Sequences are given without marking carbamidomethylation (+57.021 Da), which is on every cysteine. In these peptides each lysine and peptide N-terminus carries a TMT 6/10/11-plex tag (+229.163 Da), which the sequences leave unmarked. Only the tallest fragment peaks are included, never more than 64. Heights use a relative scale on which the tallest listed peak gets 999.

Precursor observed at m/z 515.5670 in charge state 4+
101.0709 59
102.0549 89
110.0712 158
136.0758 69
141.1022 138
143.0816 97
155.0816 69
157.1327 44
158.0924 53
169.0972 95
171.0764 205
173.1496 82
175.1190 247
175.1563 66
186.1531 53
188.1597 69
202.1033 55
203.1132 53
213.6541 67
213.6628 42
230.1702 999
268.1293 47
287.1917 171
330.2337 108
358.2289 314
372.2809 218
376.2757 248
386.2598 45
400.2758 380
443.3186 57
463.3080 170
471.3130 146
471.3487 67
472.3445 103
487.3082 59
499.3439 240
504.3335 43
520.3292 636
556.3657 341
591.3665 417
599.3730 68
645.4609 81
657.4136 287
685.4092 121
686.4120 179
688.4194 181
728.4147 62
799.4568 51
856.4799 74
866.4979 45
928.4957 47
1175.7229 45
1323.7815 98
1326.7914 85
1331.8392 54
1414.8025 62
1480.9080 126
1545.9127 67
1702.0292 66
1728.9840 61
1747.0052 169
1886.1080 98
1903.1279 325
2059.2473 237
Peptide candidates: {"QLQEAEKELKR": "very strong"}
Modified residues: only the fixed ones
Chemical formula: C82[13C]12H162N21[15N]3O26
Error: -0.8 ppm
Intensity explained: 33%
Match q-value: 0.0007
Protein's organism: Homo sapiens
Precursor neutral mass: 2058.239 Da
Peak assignments:
175.1190  y1
645.4609  y3
1331.8392  y7
1702.0292  y10
358.2289  b1
471.3130  b2
599.3730  b3
728.4147  b4
799.4568  b5
928.4957  b6
1414.8025  b8
158.0924  y1-NH3
657.4136  y7-H2O²⁺
330.2337  a1
443.3186  a2
2059.2473  prec
101.0709  immonium Q
102.0549  immonium E
230.1702  tag ion

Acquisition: Species sampled: Homo sapiens. Sample conditions: material: esophageal biopsy; multiplexed: Barrett's esophagus, paired adjacent normal and non-Barrett's control biopsies. Proteins were cut into peptides with trypsin. Measurements were performed with Q Exactive HF-X as the instrument. Charge deconvolution was applied to those fragments whose charge was readable.